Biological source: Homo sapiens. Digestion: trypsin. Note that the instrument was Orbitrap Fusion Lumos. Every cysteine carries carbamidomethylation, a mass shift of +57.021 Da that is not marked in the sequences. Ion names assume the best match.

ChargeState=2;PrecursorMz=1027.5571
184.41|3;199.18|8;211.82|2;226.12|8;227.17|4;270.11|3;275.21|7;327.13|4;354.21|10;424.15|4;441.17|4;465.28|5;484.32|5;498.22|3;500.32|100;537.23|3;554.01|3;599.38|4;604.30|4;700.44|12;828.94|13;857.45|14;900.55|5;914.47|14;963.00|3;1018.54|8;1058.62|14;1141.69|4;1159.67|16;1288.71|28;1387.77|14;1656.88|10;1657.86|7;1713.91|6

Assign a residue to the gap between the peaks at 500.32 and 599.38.
Peak-to-peak difference 99.06; matches valine (V), residue mass 99.07.

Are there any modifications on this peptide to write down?
Modifications to report: none.

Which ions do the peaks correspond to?
275.21 -> y2 +KK | 500.32 -> y4 +PQ | 599.38 -> y5 +V | 700.44 -> y6 +T | 900.55 -> y8 +SI | 1058.62 -> y10 +GT | 1159.67 -> y11 +T | 1288.71 -> y12 +E | 1387.77 -> y13 +V | 1656.88 -> y16 +PGD | 828.94 -> y16(2+) | 1713.91 -> y17 +G | 857.45 -> y17(2+) | 914.47 -> y18(2+) +N | 227.17 -> b2 +LL | 199.18 -> a2 | 1018.54 -> precursor-H2O(2+) | 226.12 -> PQ internal | 270.11 -> PGD internal | 327.13 -> GPGD internal | 354.21 -> PQK internal | 498.22 -> PGDVE internal

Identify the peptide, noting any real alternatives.
LLNGPGDVETGTSITVPQKK, probability 99%